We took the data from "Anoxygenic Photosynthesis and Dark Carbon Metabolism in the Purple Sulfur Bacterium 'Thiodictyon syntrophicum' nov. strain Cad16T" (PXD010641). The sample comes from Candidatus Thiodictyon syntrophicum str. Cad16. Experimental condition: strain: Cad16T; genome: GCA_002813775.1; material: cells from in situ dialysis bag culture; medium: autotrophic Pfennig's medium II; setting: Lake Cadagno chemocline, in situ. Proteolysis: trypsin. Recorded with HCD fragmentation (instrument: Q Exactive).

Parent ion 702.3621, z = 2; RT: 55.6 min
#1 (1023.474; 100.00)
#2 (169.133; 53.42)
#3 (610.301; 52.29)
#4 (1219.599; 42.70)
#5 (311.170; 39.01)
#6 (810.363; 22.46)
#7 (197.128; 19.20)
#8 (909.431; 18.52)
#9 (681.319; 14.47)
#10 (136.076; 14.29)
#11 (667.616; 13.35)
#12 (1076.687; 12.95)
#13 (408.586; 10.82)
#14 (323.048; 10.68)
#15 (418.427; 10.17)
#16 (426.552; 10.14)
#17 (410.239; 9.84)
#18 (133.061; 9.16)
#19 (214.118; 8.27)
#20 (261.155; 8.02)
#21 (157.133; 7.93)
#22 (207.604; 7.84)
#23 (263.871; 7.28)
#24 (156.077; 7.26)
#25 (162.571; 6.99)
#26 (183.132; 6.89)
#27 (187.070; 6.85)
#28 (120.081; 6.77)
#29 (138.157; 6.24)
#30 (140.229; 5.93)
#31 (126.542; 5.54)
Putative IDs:
- AIPVNVEYDVER, 90%
PTMs: none
Chemical formula: C62H98N16O21
Theoretical neutral mass: 1402.7092 Da
Mass error: +0.3 ppm
Matched intensity: 72%
Cleavages seen: 5 of 11
Source protein: PTS glucose transporter subunit IIB (THSYN_16770, A0A2K8UA31)
Location: 128-139
Residues whose order the peaks leave open: A1-I2, P3-V4, Y8-R12
Assignments: 681.319 y5, 810.363 y6, 909.431 y7, 1023.474 y8, 1219.599 y10, 610.301 y10(2+), 157.133 a2, 169.133 int. PV-CO, 197.128 int. PV, 214.118 int. VN, 311.170 int. PVN, 410.239 int. PVNV, 136.076 immonium Y